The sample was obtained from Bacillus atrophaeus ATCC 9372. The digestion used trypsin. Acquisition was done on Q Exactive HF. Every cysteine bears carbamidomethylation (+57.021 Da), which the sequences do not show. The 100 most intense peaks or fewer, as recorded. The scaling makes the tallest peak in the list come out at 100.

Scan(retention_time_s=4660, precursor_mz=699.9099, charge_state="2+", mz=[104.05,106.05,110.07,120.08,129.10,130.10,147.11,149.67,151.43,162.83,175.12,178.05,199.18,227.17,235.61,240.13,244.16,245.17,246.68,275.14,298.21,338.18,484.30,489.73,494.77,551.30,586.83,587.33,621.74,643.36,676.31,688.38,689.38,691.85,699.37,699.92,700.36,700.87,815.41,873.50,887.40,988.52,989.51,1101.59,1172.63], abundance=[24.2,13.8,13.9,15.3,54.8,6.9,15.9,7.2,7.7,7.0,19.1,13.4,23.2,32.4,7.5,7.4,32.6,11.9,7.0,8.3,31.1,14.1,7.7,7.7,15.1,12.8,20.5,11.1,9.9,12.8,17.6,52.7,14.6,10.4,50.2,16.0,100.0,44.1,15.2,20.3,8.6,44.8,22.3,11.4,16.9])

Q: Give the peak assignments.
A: y1 (175.12), y6 (688.38), y8 (873.50), y9 (988.52), y9++ (494.77), y10 (1101.59), y10++ (551.30), y11 (1172.63), y11++ (586.83), y12++ (643.36), b2 (227.17), b3 (298.21), a2 (199.18), immonium M (104.05), y11++ iso1 (587.33), y6 iso1 (689.38)

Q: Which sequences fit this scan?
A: LLALN[Deamidated]GKPIATMR - very high, 99%

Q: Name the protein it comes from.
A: DNA-protecting protein, ferritin (BATR1942_13110, A0ABN3ZCV6), residues 60 to 72.